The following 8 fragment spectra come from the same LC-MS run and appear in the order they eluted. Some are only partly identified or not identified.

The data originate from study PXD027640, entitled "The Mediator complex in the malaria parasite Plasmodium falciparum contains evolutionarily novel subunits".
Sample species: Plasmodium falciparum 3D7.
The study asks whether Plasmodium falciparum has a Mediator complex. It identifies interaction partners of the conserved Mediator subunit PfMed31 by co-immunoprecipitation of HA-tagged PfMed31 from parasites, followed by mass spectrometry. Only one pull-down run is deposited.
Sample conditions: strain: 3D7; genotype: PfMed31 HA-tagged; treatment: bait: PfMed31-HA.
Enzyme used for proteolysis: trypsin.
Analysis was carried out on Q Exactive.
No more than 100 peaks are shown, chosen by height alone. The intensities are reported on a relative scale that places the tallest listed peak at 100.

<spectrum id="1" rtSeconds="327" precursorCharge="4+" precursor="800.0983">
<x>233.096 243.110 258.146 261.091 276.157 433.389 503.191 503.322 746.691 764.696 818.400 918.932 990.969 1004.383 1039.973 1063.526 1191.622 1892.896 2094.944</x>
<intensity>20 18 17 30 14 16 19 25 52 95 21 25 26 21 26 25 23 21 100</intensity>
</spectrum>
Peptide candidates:
- MENQNTGNDVNSGNSEN[Deamidated]AEKSEQSEKVEK (about even)
- MENQNTGNDVNSGN[Deamidated]SENAEKSEQSEKVEK (less likely)
The site of the modification is ambiguous.
Neutral mass: 3196.364 Da
Fragment annotation (top candidate):
ion	m/z
y(19)	2094.944
b(2)	261.091
y(18)++	990.969
y(9)	1063.526
y(4)	503.322
y(16)++	918.932
y(10)	1191.622
b(9)	1004.383
y(14)++	818.400
a(2)	233.096
b(4)	503.191
int NQ	243.110
y(2)-H2O	258.146
y(2)	276.157

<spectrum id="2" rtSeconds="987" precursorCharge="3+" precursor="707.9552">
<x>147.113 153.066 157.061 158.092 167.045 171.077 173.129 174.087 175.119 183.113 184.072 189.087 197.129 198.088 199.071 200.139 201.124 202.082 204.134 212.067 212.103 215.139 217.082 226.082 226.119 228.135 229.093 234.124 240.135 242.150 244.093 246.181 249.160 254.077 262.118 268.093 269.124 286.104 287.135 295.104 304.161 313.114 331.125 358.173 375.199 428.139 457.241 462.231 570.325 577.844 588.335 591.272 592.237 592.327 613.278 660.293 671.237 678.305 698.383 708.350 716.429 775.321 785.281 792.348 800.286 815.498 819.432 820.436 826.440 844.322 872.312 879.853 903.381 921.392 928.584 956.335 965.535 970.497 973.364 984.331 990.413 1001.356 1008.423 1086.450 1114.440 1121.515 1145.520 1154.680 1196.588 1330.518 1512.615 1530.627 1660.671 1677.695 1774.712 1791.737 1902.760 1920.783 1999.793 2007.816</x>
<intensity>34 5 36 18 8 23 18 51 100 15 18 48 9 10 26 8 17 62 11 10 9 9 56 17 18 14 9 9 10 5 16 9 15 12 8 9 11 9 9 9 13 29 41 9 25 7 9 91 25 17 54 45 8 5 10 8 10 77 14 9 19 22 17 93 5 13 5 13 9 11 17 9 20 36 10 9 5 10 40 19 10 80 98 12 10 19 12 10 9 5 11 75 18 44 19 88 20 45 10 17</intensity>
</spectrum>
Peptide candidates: unassigned
Neutral mass: 2120.844 Da

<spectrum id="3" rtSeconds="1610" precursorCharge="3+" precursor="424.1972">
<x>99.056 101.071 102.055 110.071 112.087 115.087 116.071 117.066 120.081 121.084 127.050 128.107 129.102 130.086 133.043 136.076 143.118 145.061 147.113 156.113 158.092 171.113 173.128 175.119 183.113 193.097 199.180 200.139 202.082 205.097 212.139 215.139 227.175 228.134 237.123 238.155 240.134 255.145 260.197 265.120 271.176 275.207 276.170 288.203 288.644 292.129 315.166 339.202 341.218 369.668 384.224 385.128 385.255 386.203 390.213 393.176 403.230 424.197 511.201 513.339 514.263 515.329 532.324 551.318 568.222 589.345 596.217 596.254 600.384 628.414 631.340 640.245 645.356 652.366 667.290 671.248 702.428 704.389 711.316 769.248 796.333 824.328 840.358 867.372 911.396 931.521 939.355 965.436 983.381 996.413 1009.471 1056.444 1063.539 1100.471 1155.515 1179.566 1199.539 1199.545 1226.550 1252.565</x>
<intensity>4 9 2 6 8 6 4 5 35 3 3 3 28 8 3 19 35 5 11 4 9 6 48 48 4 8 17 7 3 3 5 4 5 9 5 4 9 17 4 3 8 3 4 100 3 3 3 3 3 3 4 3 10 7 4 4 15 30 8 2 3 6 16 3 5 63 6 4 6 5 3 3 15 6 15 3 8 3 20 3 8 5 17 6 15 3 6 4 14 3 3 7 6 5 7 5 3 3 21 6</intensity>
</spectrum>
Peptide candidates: none found
Neutral mass: 1269.570 Da

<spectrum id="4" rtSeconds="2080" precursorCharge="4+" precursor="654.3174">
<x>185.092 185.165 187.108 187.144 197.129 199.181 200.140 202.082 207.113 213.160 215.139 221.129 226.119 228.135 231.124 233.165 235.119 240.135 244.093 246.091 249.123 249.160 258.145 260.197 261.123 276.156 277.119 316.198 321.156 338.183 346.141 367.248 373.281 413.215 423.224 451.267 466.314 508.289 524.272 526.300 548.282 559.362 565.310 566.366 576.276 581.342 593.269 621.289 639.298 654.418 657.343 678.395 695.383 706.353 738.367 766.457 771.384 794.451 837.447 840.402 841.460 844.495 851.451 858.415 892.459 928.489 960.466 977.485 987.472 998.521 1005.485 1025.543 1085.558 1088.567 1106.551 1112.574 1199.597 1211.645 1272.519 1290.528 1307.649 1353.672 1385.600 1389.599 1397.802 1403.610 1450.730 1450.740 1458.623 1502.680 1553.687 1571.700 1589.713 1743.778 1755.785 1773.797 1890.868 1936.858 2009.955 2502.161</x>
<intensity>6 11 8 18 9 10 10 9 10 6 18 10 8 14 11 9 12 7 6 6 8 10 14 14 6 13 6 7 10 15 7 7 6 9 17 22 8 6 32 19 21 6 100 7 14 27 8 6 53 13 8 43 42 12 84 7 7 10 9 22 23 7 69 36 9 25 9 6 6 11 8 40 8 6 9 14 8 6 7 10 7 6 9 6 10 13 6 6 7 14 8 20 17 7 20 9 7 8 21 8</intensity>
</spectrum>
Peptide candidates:
- ITEDKHLINADDVSPSYINLYR with a calcium ion in place of two protons (+37.947 Da); the site is not settled (highly likely)
Source protein: High molecular weight rhoptry protein 2 (RhopH2, C0H571)
Protein positions: 412-433
Neutral mass: 2613.240 Da
Fragment annotation:
ion	m/z
y(4)	565.310
y(5)	678.395
y(8)	1025.543
b(9)-NH3++	524.272
y(7)	928.489
y(6)	841.460
y(3)	451.267
y(17)-H2O	2009.955
y(4)-NH3	548.282
b(14)-H2O	1571.700
b(16)-H2O	1755.785
a(2)	187.144
b(2)	215.139
b(14)	1589.713
y(2)	338.183
y(9)	1112.574
b(13)	1502.680
b(12)	1403.610
b(6)-H2O	706.353
y(2)-NH3	321.156
b(2)-H2O	197.129
b(12)-H2O	1385.600
b(7)	837.447
b(16)	1773.797
b(17)	1936.858
y(10)	1211.645

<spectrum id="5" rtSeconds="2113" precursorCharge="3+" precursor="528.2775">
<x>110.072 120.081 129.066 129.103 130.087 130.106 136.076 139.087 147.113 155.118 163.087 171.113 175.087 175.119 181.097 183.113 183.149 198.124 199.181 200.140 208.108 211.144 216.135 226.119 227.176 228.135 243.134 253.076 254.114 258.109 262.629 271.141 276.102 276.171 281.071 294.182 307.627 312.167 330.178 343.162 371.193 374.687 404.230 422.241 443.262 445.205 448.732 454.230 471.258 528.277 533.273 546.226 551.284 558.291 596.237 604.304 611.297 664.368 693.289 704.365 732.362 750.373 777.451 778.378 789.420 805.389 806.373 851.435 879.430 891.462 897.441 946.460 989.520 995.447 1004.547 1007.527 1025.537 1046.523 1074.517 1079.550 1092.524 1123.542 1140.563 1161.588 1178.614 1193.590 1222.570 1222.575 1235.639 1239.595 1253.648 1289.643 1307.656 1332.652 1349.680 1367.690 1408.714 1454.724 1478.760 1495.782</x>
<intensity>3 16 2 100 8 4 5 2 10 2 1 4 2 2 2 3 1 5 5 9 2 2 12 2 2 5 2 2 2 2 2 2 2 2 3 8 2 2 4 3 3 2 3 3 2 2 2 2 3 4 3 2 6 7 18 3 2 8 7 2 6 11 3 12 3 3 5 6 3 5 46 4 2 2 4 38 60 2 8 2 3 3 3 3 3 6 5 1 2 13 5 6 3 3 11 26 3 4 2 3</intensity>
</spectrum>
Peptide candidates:
- SKNIDPLLLEQFK with a calcium ion in place of two protons (+37.947 Da); the site is not settled (highly likely)
Source protein: 40S ribosomal protein S8 (PF3D7_1408600, Q8IM10)
Protein positions: 165-177
Neutral mass: 1581.811 Da
Fragment annotation:
ion	m/z
y(1)-H2O	129.103
y(11)	1367.690
b(5)	596.237
Imm-F	120.081
a(7)	778.378
b(2)	216.135
y(11)-H2O	1349.680
y(1)	147.113
y(5)	664.368
y(2)	294.182
y(1)-NH3	130.087
b(6)	693.289
b(11)	1289.643
y(4)	551.284
b(2)-H2O	198.124
b(7)	806.373
y(10)	1253.648
b(3)	330.178
y(1)-H2O M+1	130.106
p+++	528.277
y(3)-H2O	404.230
b(10)	1161.588
y(4)-H2O	533.273
y(12)	1495.782
y(9)-NH3	1123.542
y(6)	777.451
int LEQ	371.193
y(9)	1140.563
y(3)	422.241
y(12)-NH3	1478.760
b(4)	443.262
y(10)-H2O	1235.639
b(3)-H2O	312.167
y(2)-H2O	276.171

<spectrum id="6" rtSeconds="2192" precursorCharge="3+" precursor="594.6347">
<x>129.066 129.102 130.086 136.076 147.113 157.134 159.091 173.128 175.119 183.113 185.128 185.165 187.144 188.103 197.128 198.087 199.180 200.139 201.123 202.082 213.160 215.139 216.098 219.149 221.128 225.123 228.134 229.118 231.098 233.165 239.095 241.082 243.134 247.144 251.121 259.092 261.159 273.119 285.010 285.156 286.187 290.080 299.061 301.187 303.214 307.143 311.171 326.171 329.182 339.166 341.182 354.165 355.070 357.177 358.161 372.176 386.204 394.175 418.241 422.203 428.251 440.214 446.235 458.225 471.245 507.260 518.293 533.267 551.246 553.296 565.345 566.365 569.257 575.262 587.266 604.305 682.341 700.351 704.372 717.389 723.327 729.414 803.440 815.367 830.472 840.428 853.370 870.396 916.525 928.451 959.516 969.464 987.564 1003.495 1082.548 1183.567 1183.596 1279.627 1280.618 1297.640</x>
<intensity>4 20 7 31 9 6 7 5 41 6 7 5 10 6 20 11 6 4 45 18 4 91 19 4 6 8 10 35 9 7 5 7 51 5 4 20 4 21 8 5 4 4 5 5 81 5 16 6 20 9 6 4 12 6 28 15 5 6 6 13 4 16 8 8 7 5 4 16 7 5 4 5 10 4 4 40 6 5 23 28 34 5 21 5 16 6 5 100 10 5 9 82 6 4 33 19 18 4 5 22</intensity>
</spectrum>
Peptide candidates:
- IEEINTLVFMC[Propionamide]DKR (more likely than not)
Neutral mass: 1780.882 Da
Fragment annotation:
ion	m/z
y(6)	870.396
a(2)	215.139
y(7)	969.464
y(2)	303.214
b(2)	243.134
y(1)	175.119
y(5)	723.327
y(8)	1082.548
y(10)	1297.640
int EE	259.092
int INT	329.182
int NT	216.098
y(9)	1183.596
y(8)-NH3++	533.267
int INT-H2O	311.171
b(3)	372.176
int NT-H2O	198.087
int IN	228.134
int EE-CO	231.098
int EIN-H2O	339.166
b(2)-H2O	225.123
int EINT	458.225
int EE-H2O	241.082
int NT-CO	188.103
y(3)	418.241
b(6)-H2O	682.341
int EIN	357.177
int LV-CO	185.165
y(10)-NH3	1280.618
y(6)-NH3	853.370
int VF	247.144
b(6)	700.351
int NTLV	428.251
b(3)-H2O	354.165
y(4)-NH3	575.262
int C[Propionamide]D	290.080
int IN-CO	200.139
int VF-CO	219.149
y(2)-NH3	286.187
y(10)-H2O	1279.627
int LV	213.160

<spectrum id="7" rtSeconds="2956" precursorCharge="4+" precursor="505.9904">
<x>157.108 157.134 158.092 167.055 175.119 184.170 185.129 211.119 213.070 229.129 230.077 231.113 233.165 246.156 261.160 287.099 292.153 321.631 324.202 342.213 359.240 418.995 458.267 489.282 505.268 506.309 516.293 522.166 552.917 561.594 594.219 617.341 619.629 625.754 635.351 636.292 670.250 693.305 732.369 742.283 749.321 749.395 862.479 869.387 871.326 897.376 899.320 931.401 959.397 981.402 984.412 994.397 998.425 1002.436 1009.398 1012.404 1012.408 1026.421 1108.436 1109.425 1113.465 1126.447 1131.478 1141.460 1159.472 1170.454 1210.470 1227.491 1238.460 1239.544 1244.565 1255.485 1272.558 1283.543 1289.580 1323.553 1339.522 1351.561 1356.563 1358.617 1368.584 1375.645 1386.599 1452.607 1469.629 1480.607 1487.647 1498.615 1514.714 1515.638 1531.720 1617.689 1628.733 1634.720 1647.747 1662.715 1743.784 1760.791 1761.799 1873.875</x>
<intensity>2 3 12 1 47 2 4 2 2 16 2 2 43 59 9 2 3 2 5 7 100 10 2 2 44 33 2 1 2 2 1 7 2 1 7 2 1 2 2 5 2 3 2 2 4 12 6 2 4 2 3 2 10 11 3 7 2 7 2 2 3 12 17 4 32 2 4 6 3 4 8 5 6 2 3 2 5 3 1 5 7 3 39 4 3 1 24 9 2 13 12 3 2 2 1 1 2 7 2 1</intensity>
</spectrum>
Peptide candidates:
- FINDGVFQAELNEFLAR + a calcium ion in place of two protons (+37.947 Da) (site open) (highly likely)
Source protein: 40S ribosomal protein S3 (PF3D7_1465900, Q8IKH8)
Protein positions: 11-27
Neutral mass: 2019.932 Da
Fragment annotation:
ion	m/z
y(3)	359.240
y(2)	246.156
y(1)	175.119
a(2)	233.165
b(12)	1386.599
b(10)	1159.472
a(13)	1487.647
a(10)	1131.478
y(2)-NH3	229.129
b(13)	1515.638
y(13)	1531.720
y(1)-NH3	158.092
b(2)	261.160
b(13)-NH3	1498.615
a(11)	1244.565
b(12)-H2O	1368.584
y(5)	635.351
y(5)-H2O	617.341
y(15)	1760.791
y(3)-NH3	342.213
b(11)	1272.558
y(11)-NH3	1358.617
int LA	185.129
b(10)-H2O	1141.460
int LA-CO	157.134
y(6)	749.395
int ND	230.077
int NDG	287.099
y(14)-H2O	1628.733
y(1)-H2O	157.108
a(14)	1634.720
y(6)-NH3	732.369
y(7)	862.479
y(15) M+1	1761.799
y(4)-NH3	489.282
y(16)	1873.875
b(14)	1662.715

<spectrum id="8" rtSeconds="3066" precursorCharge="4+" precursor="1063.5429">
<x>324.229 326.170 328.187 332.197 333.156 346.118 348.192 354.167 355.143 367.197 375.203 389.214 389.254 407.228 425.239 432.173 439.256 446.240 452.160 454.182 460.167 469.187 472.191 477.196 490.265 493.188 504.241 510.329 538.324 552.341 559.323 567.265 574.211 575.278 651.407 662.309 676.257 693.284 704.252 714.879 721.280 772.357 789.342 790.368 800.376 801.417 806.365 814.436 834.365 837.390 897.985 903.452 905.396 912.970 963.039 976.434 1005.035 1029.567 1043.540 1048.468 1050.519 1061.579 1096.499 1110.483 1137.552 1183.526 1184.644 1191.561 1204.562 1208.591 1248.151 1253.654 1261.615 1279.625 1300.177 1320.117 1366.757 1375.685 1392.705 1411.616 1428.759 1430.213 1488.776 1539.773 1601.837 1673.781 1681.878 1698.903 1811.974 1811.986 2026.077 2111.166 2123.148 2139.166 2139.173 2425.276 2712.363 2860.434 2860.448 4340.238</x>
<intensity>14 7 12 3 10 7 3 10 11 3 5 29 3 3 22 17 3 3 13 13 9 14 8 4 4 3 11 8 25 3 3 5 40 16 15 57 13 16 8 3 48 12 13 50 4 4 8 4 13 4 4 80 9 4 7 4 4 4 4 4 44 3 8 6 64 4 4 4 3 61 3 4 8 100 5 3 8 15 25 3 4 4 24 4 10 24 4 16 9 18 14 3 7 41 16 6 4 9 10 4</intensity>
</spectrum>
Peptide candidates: none found
Neutral mass: 4250.142 Da